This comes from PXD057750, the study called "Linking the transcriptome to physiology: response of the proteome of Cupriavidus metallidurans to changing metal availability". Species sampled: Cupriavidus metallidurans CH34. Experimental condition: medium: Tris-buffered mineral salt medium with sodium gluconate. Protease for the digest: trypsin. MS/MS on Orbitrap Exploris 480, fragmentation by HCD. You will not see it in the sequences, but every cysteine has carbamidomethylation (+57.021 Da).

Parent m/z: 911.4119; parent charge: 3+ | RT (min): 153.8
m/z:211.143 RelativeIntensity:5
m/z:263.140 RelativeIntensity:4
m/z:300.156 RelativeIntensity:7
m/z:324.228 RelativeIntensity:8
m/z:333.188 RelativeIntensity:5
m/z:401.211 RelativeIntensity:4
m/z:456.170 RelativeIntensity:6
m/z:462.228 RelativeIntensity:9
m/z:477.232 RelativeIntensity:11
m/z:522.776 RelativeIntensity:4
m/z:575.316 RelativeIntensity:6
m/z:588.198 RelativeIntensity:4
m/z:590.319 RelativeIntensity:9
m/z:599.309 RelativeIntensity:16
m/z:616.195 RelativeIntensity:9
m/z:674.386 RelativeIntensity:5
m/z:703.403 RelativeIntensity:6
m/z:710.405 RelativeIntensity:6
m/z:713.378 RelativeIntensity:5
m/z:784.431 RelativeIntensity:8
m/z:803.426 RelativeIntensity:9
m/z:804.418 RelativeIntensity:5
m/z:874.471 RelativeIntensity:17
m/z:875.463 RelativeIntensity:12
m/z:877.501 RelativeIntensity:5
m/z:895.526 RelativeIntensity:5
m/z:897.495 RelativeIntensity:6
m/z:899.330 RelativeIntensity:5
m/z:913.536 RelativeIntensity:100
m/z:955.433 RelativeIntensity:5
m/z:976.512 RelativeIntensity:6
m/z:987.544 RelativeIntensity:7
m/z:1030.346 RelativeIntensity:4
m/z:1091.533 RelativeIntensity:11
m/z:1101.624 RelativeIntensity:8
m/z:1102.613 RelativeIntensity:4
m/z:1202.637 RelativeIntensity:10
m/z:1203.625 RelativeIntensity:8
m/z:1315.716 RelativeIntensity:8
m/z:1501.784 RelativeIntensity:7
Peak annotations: y3 at 333.188; y4 at 462.228; y5 at 575.316; y6 at 674.386; y7 at 803.426; y8 at 874.471; y9 at 987.544; y11 at 1202.637; y12 at 1315.716; b4 at 456.170; b5 at 616.195; b7 at 899.330; a5 at 588.198; int. AEV at 300.156
Matches:
  SCAHCPWMAMNALTNLAEVLETGR: 90%
Mass error: -7.3 ppm
Bonds covered: 12 of 23
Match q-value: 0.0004
Protein match: Quinolinate synthase (nadA, Q1LJC9)
Location: 311-334